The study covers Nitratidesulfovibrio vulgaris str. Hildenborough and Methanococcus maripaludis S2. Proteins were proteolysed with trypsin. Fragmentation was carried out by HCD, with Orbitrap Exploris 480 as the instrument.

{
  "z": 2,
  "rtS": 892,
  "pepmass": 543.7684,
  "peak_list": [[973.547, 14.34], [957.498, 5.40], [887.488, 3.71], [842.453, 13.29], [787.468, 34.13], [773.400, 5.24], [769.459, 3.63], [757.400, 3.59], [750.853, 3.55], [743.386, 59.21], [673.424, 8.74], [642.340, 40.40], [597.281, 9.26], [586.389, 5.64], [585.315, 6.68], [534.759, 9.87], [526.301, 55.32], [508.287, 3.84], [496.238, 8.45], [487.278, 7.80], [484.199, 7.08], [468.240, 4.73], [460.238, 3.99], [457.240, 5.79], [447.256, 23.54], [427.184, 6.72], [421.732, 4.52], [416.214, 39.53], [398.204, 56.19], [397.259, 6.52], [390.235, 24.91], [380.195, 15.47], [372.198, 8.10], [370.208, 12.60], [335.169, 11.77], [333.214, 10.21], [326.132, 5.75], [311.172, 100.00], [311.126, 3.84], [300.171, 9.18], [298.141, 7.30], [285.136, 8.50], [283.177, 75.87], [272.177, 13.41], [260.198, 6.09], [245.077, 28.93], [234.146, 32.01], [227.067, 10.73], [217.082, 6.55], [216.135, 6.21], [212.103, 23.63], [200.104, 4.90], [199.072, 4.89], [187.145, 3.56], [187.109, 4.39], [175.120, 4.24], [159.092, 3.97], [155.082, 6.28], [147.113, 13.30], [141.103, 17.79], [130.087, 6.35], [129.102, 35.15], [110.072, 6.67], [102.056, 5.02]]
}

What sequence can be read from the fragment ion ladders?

With a charge of 2+, the precursor at m/z 543.7684 amounts to 1085.522 Da as a neutral molecule.

y series, reading in from the C-terminus, initial value water plus a proton (19.018):
y1 147.113: +128.095 = K
y2 260.198: +113.085 = L/I
y3 397.259: +137.061 = H
y5 585.315: +188.056 = a gap that fits G + M (order open)
y6 642.340: +57.025 = G
y7 743.386: +101.046 = T
y8 842.453: +99.067 = V
From: last y ion; to: whole peptide (MH+); difference: 244.08 = a gap that fits D + E, or M(+15.99) + P (order open)

Result: <244.08>VTG<188.056>HLK, incomplete where a mass is shown. Any L could be I.

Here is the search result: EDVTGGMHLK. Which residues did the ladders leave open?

ED weighs 244.070, for the gap of 244.08.
GM weighs 188.062, for the gap of 188.056.
Its calculated mass is 1085.518 Da, and the precursor gives 1085.522.

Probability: 0.99
Peak annotations: 743.39 y(7), 642.34 y(6), 129.10 y(1)-H2O, 245.08 b(2), 147.11 y(1), 842.45 y(8), 227.07 b(2)-H2O, 534.76 precursor-H2O++, 372.20 y(7)++, 484.20 b(5)-H2O, 427.18 b(4)-H2O, 585.32 y(5), 110.07 imm. H, 217.08 a(2), 397.26 y(3), 130.09 y(1)-NH3, 260.20 y(2), 326.13 b(3)-H2O, 102.06 a(1), 421.73 y(8)++